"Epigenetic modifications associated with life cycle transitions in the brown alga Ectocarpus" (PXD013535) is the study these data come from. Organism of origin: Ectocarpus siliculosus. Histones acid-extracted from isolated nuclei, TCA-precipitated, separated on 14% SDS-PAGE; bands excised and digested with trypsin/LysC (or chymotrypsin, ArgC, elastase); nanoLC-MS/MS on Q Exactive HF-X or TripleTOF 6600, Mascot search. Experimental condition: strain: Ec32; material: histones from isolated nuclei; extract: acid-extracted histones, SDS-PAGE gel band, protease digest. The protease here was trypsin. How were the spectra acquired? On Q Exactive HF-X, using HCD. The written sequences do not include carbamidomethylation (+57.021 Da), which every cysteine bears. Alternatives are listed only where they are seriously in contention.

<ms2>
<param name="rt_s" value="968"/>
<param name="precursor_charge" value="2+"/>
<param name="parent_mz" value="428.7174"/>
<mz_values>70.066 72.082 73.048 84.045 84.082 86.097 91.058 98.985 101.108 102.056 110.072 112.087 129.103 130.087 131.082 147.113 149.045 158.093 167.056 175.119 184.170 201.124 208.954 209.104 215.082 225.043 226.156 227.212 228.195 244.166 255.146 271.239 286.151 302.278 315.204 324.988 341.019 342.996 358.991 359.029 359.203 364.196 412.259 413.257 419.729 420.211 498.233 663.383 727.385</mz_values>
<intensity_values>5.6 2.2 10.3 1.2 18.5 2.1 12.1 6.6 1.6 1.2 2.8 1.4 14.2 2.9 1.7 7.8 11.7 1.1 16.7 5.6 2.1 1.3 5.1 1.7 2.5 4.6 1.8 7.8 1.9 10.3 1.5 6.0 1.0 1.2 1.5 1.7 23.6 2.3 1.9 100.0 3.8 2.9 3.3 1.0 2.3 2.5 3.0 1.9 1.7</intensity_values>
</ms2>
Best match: REPDSPR, good, 90%
Modified residues: none | Formula: C34H57N13O13 | Calculated mass: 855.4199 Da | Bonds covered: 3 of 6 | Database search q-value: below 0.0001 | Protein match: peptidylprolyl isomerase (Esi_0201_0031, D8LI28) | Position in protein: 218-224 | Organism: Ectocarpus siliculosus | Neutral mass: 855.420 Da
Marked peaks: y_1 = 175.12, y_3 = 359.20, b_2 = 286.15, b_4 = 498.23, y_1-NH3 = 158.09, y_2-NH3 = 255.15, precursor-NH3++ = 420.21, Imm-P = 70.07, Imm-E-H2O = 84.05, Imm-E = 102.06, Imm-R-NH3 = 112.09